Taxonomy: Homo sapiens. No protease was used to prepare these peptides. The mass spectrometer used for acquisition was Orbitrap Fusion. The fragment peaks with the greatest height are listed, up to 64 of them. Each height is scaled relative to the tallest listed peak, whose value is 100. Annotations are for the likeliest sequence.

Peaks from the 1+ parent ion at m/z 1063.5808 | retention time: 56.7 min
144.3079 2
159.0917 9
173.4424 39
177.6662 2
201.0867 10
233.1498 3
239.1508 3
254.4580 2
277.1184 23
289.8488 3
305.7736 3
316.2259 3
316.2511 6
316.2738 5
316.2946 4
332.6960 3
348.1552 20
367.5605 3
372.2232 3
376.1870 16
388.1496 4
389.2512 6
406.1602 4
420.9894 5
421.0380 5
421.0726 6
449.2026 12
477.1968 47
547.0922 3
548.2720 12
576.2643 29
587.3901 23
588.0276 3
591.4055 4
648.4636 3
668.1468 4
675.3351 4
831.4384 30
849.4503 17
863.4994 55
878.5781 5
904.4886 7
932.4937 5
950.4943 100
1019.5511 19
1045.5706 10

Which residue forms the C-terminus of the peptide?
Residue: leucine or isoleucine (L/I).

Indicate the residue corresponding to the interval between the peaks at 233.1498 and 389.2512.
The difference is 156.1014, which corresponds to arginine (R), residue mass 156.1011.

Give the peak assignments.
233.1498 y2 +TI
389.2512 y3 +R
587.3901 y5 +VV
863.4994 y7 +FE
201.0867 b2 +AE
348.1552 b3 +F
477.1968 b4 +E
576.2643 b5 +V
675.3351 b6 +V
831.4384 b7 +R
932.4937 b8 +T
449.2026 a4
548.2720 a5
904.4886 a8
1045.5706 precursor-H2O
277.1184 internal EF
376.1870 internal FEV
388.1496 internal EFE-H2O
406.1602 internal EFE

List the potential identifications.
AEFEVVRTI
Probability correct: 99%
Other candidates: nothing close

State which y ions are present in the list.
y2, y3, y5 and y7.

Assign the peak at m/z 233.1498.
You are looking at y2 at m/z 233.1498, which corresponds to the last 2 residues (TI), charge 1+.

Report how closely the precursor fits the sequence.
The error is +2.4 ppm relative to the theoretical m/z of 1063.5782.

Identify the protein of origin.
Beta-centractin (ACTR1B, P42025), residues 209 to 217.